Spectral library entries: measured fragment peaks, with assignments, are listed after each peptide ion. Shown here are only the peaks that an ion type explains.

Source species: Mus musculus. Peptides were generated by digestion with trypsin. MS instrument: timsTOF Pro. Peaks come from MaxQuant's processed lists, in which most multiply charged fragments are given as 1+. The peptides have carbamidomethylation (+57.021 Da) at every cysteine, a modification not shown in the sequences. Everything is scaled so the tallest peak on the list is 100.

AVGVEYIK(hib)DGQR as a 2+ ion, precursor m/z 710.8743
(286.140,1) [int(GVE)]
(303.174,3) [y2]
(327.203,11) [b4]
(360.202,5) [y3]
(428.251,1) [a5]
(449.203,2) [int(GVEY)]
(456.246,6) [b5]
(475.225,10) [y4]
(591.312,3) [a6]
(601.296,1) [b6-H2O]
(619.307,5) [b6]
(671.342,2) [y5-H2O]
(689.358,42) [y5]
(732.388,4) [b7]
(802.440,25) [y6]
(946.524,4) [b8]
(965.504,31) [y7]
(1061.553,3) [b9]
(1094.547,47) [y8]
(1250.638,24) [y10]
(1349.701,8) [y11]
(1420.742,100) [precursor]
Reliability: 0.90

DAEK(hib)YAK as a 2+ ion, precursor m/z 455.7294
(200.139,1) [y2-H2O]
(298.173,2) [y4(2+)]
(316.119,8) [b3]
(344.180,3) [int(EK(hib))]
(381.219,7) [y3]
(449.238,3) [int(K(hib)YA)]
(530.251,2) [b4]
(577.334,6) [y4-H2O]
(595.346,44) [y4]
(706.373,17) [y5-H2O]
(724.387,100) [y5]
(764.345,4) [b6]
(795.425,16) [y6]
Reliability: 0.90